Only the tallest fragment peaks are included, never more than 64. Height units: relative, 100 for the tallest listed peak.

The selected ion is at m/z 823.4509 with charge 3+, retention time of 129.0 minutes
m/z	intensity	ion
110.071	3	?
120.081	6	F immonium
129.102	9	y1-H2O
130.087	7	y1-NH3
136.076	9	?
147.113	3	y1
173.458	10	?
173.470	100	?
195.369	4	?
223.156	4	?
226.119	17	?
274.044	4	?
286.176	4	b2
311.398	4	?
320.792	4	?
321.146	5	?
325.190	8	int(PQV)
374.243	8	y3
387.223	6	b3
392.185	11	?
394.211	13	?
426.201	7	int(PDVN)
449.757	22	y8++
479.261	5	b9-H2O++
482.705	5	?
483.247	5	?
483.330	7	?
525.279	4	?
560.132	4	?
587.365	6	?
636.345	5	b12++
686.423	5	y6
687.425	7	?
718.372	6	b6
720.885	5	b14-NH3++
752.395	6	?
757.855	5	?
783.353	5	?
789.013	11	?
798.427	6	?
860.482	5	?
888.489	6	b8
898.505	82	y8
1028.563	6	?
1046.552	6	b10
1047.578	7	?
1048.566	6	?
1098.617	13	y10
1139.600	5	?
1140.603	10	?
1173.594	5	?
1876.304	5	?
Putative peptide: VK[Carboxymethyl]TPSFGISAPQVSIPDVNVNLK
Match confidence: likely, 75%
Other possibilities: something else, long shot, 25%
Neutral mass: 2467.331 Da

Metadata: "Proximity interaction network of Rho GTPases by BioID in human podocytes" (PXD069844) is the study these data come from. organism=Homo sapiens. Conditions of this sample: material: immortalized podocytes, streptavidin pulldown; treatment: BioID bait Cdc42; genotype: wild type. Protein digestion was performed with trypsin. The instrument used was Orbitrap Fusion.